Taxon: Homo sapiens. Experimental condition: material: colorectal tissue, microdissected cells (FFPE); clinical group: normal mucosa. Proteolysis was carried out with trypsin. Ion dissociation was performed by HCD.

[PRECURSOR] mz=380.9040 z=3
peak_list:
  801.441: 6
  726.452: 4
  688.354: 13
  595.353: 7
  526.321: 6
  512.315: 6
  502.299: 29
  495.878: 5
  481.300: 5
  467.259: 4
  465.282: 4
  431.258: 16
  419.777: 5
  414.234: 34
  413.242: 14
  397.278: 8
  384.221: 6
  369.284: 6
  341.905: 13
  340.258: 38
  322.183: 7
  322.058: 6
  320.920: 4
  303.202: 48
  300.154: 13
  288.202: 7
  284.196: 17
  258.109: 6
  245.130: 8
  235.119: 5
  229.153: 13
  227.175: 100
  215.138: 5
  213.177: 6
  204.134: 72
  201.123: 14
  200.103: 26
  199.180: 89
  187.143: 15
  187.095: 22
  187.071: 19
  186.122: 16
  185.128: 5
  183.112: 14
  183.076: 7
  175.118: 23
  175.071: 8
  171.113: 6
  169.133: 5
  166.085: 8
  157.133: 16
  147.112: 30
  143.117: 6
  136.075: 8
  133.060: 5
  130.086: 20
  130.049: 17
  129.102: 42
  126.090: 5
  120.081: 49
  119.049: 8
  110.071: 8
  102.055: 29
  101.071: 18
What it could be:
* ILLLGEAQVGK [very strong]
Theoretical neutral mass: 1139.6914 Da
Error: -1.1 ppm
Intensity explained: 64%
Cleavages seen: 8 of 10
Protein: Mitochondrial Rho GTPase 2 (RHOT2, Q8IXI1)
Location: 7-17
Protein's organism: Homo sapiens
Ion assignments:
227.175 → b2
199.180 → a2
204.134 → y2
303.202 → y3
129.102 → y1-H2O
340.258 → b3
414.234 → y4-NH3
147.112 → y1
502.299 → y5
102.055 → immonium E
200.103 → internal AQ
130.086 → y1-NH3
187.071 → internal GE
101.071 → immonium Q
284.196 → internal LLG
431.258 → y4
186.122 → y2-H2O
688.354 → y7
300.154 → internal LGE
397.278 → internal LLLG
801.441 → y8
171.113 → internal LG
143.117 → internal LG-CO
258.109 → internal GEA